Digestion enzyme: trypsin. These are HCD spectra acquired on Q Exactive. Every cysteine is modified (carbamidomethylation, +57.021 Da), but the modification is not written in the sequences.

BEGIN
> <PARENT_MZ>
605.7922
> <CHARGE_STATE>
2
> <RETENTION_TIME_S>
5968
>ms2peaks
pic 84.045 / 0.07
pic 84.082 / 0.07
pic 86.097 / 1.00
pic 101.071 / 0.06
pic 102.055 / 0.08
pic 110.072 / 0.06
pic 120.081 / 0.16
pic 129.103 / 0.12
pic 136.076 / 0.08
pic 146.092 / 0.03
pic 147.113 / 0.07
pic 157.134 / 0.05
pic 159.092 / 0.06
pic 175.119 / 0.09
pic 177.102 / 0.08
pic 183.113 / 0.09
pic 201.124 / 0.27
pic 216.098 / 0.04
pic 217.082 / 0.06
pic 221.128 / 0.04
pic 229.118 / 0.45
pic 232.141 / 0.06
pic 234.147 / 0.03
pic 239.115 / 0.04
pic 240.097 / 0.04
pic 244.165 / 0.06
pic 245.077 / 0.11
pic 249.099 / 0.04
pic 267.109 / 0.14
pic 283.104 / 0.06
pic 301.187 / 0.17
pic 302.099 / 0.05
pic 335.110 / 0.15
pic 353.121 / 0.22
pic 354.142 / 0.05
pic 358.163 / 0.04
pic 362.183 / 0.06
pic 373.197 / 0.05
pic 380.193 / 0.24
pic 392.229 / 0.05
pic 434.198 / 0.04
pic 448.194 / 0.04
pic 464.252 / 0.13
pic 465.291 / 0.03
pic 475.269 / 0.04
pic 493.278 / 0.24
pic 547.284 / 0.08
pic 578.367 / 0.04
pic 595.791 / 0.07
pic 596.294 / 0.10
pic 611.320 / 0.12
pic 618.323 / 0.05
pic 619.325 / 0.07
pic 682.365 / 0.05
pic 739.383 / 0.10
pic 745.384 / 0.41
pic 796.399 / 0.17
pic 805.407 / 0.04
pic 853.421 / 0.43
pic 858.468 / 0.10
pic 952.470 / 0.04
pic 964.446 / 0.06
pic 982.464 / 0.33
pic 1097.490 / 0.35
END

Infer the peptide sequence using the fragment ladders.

Precursor m/z = 605.7922, charge = 2+, neutral mass = 1209.570 Da.

From a start of water plus a proton (19.018), the y ions read from the C-terminal end:
y1 147.113: +128.095 = K
y2 244.165: +97.052 = P
y3 301.187: +57.022 = G
y4 464.252: +163.065 = Y
y5 611.320: +147.068 = F
y? 739.383: +128.063 = possibly Q, or A + G (order not shown)
y? 796.399: +57.016 = G
y? 853.421: +57.022 = G
y? 982.464: +129.043 = E
y? 1097.490: +115.026 = D
Last y ion to MH+: 113.09 = L/I

b-ion series, N-terminus onward, starting at 1.007 (a proton):
b2 229.118: +228.111 = possibly D + L/I, or E + V, or M + P (order not shown)
b3 358.163: +129.045 = E

So far the sequence reads LDEGG[gap 128.063]FYGPK, with masses in place of the unread parts. Each L may be isoleucine.

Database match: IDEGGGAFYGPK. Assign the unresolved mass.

GA weighs 128.059, for the gap of 128.063.
Whole peptide: calculated 1209.567 Da, measured 1209.570.

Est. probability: 99%
Peak identities:
147.113 y_1
244.165 y_2
301.187 y_3
464.252 y_4
611.320 y_5
739.383 y_7
796.399 y_8
853.421 y_9
982.464 y_10
1097.490 y_11
229.118 b_2
358.163 b_3
129.103 y_1-18
964.446 y_10-18
201.124 a_2
217.082 DE-28 internal
245.077 DE internal
302.099 DEG internal
84.045 Imm-E-18
84.082 Imm-K-17
86.097 Imm-L/I
102.055 Imm-E
120.081 Imm-F
136.076 Imm-Y